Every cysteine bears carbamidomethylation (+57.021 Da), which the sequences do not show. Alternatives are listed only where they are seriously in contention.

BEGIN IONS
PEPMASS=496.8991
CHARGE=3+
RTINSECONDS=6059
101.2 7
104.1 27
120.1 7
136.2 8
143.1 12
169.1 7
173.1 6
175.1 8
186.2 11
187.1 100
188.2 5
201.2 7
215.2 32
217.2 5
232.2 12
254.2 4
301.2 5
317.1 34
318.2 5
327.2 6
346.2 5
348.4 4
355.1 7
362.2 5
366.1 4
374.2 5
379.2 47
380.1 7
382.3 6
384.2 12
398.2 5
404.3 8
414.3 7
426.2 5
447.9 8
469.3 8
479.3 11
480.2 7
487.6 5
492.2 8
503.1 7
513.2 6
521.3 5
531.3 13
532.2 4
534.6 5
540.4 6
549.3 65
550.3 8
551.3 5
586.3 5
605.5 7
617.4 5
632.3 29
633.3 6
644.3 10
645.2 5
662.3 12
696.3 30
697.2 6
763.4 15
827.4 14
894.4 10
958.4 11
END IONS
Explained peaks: 175.1 = y1, 232.2 = y2, 379.2 = y3, 492.2 = y4, 549.3 = y5, 696.3 = y6, 827.4 = y7, 414.3 = y7^2, 958.4 = y8, 215.2 = b2, 346.2 = b3, 531.3 = b5, 662.3 = b6, 362.2 = y3-17, 513.2 = b5-18, 644.3 = b6-18, 187.1 = a2, 104.1 = Imm-M, 120.1 = Imm-F, 380.1 = y3+i, 532.2 = b5+i, 550.3 = y5+i, 697.2 = y6+i
Best hit: TLMGQMMM(ox)GIFGR [secure, 98%]
Error: -0.2 ppm
Matched intensity: 58%
Bonds covered: 10 of 12
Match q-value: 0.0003
From protein: Uncharacterized protein (SPN3US_0022, G5DEB5)
Position in protein: 182-194
Organism: Salmonella phage
Precursor neutral mass: 1487.675 Da

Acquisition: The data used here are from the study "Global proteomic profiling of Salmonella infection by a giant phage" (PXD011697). Species of origin: Salmonella phage SPN3US. Sample details: material: cells; medium: M9CA medium with glucose. Digest: trypsin. Instrument: Orbitrap Fusion Lumos. Fragments were measured at unit resolution, so match them within 0.5 m/z.